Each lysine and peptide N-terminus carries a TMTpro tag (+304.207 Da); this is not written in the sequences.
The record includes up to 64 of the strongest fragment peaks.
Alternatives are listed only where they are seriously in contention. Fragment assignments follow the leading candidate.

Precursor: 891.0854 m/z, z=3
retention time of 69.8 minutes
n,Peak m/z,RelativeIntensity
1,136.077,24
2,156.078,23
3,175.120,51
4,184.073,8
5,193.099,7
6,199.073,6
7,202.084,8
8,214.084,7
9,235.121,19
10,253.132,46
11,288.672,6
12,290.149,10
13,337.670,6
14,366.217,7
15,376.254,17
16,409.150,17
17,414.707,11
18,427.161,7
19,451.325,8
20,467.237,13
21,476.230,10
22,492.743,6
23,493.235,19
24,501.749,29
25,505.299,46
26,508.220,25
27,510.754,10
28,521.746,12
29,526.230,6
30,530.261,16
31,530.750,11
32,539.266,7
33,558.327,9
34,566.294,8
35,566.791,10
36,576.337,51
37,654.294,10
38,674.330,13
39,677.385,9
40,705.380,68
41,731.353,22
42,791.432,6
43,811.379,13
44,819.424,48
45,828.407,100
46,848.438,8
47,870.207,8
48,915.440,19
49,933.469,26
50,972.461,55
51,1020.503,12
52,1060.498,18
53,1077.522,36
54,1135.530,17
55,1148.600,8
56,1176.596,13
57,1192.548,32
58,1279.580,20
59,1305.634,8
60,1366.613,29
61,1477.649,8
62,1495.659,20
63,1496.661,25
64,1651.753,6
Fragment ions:
ion	m/z
imm(Y)	136.08
y1	175.12
internal NS-H2O	184.07
internal NS	202.08
y2	290.15
y5++	337.67
b1	376.25
y7++	414.71
y3	476.23
b2	505.30
internal PGPTW	539.27
b3-H2O	558.33
b3	576.34
internal PGPTWD	654.29
y5	674.33
a4	677.39
b4	705.38
y6	731.35
a5	791.43
y7-NH3	811.38
b5	819.42
y7	828.41
y8	915.44
b6	933.47
y9	972.46
b7	1020.50
b8-NH3	1060.50
b8	1077.52
y10	1135.53
a9	1148.60
b9	1176.60
y11	1192.55
y12	1279.58
b10	1305.63
y13	1366.61
y14-H2O	1477.65
y14	1495.66
y14 13C	1496.66
y16	1651.75
Proposed sequence: AEAENNSGVESSGYGSPGPTWDR
Confidence in the match: high
Chemical formula: C106[13C]7H168N30[15N]2O43 | Calculated mass: 2670.2119 Da | Precursor error: +8.4 ppm | Explained intensity: 73% | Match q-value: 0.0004 | Neutral mass: 2670.234 Da | Residues the ladder does not order: P19-T20

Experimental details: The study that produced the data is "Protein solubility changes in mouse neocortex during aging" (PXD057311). The sample was prepared from Mus musculus. Sample details: run type: fraction series; material: neocortex; fraction: basic pH fraction 30. For digestion, trypsin was used. Instrument and fragmentation method: Orbitrap Exploris 480, HCD.